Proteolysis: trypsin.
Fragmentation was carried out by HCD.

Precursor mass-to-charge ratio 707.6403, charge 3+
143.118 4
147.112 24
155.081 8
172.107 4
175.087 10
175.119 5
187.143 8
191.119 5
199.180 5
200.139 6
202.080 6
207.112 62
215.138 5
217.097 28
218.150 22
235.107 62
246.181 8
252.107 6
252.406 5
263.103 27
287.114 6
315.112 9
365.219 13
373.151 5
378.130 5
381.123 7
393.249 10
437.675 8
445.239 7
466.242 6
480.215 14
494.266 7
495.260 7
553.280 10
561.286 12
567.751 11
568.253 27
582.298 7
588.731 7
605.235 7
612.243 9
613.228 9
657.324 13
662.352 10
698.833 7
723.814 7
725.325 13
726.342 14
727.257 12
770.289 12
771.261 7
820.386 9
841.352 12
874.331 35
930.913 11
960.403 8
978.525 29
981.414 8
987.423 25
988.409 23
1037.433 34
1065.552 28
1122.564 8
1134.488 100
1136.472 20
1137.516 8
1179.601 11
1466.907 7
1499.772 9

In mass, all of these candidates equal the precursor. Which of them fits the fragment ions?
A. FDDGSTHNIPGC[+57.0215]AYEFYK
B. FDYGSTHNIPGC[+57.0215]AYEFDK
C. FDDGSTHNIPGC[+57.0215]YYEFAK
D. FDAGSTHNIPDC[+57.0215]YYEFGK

C, peptide FDDGSTHNIPGC[+57.0215]YYEFAK.

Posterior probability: 0.85
Runners-up: FDDGSTHNLPGC[+57.0215]YYEFAK (confidence 0.10)
Marked peaks (first sequence): 147.112: y1, 200.139: y2-H2O, 218.150: y2, 235.107: a2, 263.103: b2, 315.112: internal PGC[+57.0215], 365.219: y3, 378.130: b3, 381.123: internal GC[+57.0215]Y, 437.675: b8^2, 466.242: internal THNI, 494.266: y4, 567.751: y9^2, 657.324: y5, 820.386: y6, 874.331: b8, 987.423: b9, 1037.433: y8, 1134.488: y9